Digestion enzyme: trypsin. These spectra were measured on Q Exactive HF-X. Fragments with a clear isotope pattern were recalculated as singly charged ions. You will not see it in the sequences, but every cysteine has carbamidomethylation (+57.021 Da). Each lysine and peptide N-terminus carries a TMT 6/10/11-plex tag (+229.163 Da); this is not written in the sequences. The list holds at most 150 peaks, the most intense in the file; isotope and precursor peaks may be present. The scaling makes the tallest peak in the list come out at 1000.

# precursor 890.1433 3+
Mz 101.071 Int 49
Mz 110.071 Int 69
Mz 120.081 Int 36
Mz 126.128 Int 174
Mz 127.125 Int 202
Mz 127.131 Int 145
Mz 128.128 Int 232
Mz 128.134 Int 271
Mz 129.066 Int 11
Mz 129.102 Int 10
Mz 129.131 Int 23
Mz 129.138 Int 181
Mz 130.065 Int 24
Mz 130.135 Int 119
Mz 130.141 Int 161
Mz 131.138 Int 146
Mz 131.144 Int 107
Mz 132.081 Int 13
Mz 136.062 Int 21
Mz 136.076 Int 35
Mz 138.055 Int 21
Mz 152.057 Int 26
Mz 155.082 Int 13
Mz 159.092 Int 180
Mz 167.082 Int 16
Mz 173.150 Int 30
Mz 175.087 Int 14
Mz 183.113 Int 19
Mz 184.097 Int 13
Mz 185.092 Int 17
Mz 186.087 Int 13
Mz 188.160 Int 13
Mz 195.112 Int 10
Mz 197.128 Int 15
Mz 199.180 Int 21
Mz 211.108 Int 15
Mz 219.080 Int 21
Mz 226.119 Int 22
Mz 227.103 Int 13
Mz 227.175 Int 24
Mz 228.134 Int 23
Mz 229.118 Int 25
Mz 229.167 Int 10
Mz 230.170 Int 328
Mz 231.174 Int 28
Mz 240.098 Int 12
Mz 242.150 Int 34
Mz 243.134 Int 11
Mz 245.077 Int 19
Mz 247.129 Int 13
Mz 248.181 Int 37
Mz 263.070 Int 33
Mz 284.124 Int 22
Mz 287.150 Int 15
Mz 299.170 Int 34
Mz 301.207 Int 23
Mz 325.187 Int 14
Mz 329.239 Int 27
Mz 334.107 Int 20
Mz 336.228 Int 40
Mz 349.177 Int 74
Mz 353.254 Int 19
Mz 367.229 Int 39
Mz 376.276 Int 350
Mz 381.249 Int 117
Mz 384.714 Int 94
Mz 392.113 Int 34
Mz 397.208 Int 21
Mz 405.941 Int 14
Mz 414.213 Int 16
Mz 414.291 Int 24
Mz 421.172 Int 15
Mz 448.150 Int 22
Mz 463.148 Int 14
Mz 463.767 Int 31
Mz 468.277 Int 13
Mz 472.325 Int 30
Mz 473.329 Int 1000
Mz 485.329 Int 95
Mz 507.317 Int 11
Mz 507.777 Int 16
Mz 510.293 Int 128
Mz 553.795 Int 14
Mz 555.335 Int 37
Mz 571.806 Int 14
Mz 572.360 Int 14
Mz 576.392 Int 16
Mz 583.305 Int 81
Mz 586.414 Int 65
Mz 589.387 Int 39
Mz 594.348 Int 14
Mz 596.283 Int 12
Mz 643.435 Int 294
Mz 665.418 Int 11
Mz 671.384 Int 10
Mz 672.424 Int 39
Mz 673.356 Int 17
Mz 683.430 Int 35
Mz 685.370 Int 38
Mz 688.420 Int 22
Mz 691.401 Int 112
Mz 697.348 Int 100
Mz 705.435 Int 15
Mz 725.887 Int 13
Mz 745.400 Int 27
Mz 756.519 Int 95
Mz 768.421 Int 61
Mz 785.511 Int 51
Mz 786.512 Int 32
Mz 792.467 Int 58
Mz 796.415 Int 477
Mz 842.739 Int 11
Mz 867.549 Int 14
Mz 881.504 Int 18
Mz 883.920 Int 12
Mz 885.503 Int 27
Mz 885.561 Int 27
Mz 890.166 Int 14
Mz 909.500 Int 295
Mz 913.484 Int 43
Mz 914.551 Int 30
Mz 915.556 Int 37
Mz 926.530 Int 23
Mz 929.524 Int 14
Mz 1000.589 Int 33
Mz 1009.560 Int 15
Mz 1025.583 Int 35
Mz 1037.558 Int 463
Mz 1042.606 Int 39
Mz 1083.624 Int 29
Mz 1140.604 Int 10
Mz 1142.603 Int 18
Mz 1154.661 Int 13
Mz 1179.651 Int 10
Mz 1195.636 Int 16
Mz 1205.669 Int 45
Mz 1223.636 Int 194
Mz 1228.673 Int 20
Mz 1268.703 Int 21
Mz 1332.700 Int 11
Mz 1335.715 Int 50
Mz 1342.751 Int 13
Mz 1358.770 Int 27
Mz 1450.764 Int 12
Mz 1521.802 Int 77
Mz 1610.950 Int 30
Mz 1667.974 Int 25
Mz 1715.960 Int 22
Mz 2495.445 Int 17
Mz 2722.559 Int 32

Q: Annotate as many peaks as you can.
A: 376.28 is y1 +K; 473.33 is y2 +P; 586.41 is y3 +L; 643.44 is y4 +G; 756.52 is y5 +I; 885.56 is y6 +E; 1000.59 is y7 +D; 1332.70 is y10 +NAM(ox); 367.23 is b1 +H; 468.28 is b2 +T; 583.31 is b3 +D; 697.35 is b4 +N; 349.18 is b4 2+; 796.42 is b5 +V; 909.50 is b6 +I; 1037.56 is b7 +Q; 1223.64 is b8 +W; 1450.76 is b10 +LN; 725.89 is b10 2+; 1521.80 is b11 +A; 867.55 is y6-H2O; 1083.62 is y8-CH4SO; 1154.66 is y9-CH4SO; 1268.70 is y10-CH4SO; 1142.60 is y18-H2O 2+; 883.92 is b13-NH3 2+; 768.42 is a5; 881.50 is a6; 1009.56 is a7; 1195.64 is a8; 186.09 is internal NA; 219.08 is internal AM(ox); 228.13 is internal LN; 242.15 is internal IQ; 243.13 is internal EI; 245.08 is internal DE; 263.07 is internal M(ox)D; 299.17 is internal LNA; 334.11 is internal AM(ox)D; 381.25 is internal IGLP; 392.11 is internal M(ox)DE; 414.21 is internal WLN; 448.15 is internal NAM(ox)D; 463.15 is internal AM(ox)DE; 101.07 is immonium Q; 110.07 is immonium H; 159.09 is immonium W; 230.17 is whole tag; 126.13 is reporter ion; 127.13 is reporter ion; 127.13 is reporter ion; 128.13 is reporter ion; 128.13 is reporter ion; 129.13 is reporter ion; 129.14 is reporter ion; 130.14 is reporter ion; 130.14 is reporter ion; 131.14 is reporter ion; 131.14 is reporter ion; 231.17 is whole tag 13C

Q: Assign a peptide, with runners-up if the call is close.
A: HTDNVIQWLNAM(ox)DEIGLPK (0.99)

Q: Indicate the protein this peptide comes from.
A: Ras GTPase-activating-like protein IQGAP1 (IQGAP1, P46940), residues 112 to 130.

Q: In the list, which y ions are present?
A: y1, y2, y3, y4, y5, y6, y7 and y10.